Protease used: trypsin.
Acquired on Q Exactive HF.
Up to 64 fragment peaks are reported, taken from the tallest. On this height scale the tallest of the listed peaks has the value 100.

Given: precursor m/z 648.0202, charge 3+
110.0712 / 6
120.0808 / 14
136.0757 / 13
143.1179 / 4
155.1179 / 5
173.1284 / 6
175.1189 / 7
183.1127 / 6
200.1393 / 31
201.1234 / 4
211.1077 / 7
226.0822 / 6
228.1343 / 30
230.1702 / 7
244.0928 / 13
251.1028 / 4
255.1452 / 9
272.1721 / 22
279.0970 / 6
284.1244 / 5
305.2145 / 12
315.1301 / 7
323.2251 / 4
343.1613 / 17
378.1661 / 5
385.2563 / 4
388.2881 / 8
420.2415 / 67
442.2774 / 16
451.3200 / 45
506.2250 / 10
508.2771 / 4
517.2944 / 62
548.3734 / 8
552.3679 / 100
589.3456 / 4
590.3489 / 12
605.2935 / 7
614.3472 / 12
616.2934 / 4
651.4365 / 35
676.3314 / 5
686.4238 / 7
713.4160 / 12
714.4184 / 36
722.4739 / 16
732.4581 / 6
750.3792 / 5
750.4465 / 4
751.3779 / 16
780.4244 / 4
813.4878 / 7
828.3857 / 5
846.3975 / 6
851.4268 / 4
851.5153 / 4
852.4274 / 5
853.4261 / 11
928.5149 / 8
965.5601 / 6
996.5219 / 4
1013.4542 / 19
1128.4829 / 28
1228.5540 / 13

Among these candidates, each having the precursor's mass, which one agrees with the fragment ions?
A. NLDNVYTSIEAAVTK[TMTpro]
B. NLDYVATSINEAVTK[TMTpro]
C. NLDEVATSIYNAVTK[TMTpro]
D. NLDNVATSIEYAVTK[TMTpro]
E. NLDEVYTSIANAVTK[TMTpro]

Choice B (NLDYVATSINEAVTK[TMTpro]). Counting the matched b and y ions gives 6 for A, 11 for B, 6 for C, 6 for D and 6 for E.

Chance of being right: 0.99
Ion assignments: y2 552.3679; y1 451.3200; y3 651.4365; a2 200.1393; b2 228.1343; b3 343.1613; y4 722.4739; Y immonium 136.0757; whole tag 305.2145; b4 506.2250; int. NEA 315.1301; b5 605.2935; b2-NH3 211.1077; b8-H2O 846.3975; y6 965.5601; b6 676.3314; int. DYV 378.1661; y5 851.5153